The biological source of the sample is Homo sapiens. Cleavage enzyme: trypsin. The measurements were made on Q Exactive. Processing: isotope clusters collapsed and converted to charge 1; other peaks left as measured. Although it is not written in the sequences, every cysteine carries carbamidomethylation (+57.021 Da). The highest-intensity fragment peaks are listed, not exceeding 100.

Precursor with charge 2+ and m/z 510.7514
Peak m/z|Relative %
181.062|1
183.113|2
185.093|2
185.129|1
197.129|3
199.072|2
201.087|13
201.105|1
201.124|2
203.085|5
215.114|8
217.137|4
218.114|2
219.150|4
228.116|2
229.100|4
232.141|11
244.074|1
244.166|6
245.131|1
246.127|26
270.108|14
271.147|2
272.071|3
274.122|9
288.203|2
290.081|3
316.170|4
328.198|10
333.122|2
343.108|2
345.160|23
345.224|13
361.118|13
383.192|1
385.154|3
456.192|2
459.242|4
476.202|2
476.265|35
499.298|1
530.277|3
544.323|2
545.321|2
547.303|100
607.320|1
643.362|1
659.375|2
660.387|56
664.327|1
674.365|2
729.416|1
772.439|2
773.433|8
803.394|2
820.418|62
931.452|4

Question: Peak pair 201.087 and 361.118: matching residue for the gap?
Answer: The gap amounts to 160.031; the matching residue is cysteine (C) with carbamidomethylation at residue mass 160.031.

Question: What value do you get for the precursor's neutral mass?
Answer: 1019.488 Da, found by subtracting 1.00728 from the m/z and multiplying the difference by 2.

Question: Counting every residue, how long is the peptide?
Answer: It contains 9 residues.

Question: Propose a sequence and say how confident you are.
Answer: AECLAMLGR
Confidence: 99%
Also possible: none found

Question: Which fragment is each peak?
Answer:
- 232.141: y2
- 345.224: y3
- 476.265: y4
- 547.303: y5
- 660.387: y6
- 820.418: y7
- 201.087: b2
- 361.118: b3
- 215.114: y2-NH3
- 328.198: y3-NH3
- 459.242: y4-NH3
- 530.277: y5-NH3
- 643.362: y6-NH3
- 803.394: y7-NH3
- 931.452: y8-H2O
- 343.108: b3-H2O
- 456.192: b4-H2O
- 333.122: a3
- 185.129: internal LA
- 203.085: internal AM
- 217.137: internal ML-CO
- 245.131: internal ML
- 246.127: internal CL-CO
- 272.071: internal EC-H2O
- 274.122: internal CL
- 290.081: internal EC
- 316.170: internal LAM
- 345.160: internal CLA
- 476.202: internal CLAM

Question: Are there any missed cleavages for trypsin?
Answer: The peptide contains none.

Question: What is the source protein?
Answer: DnaJ homolog subfamily C member 7 (DNAJC7, Q99615), residues 183 to 191.

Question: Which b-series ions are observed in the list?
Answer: b2 and b3.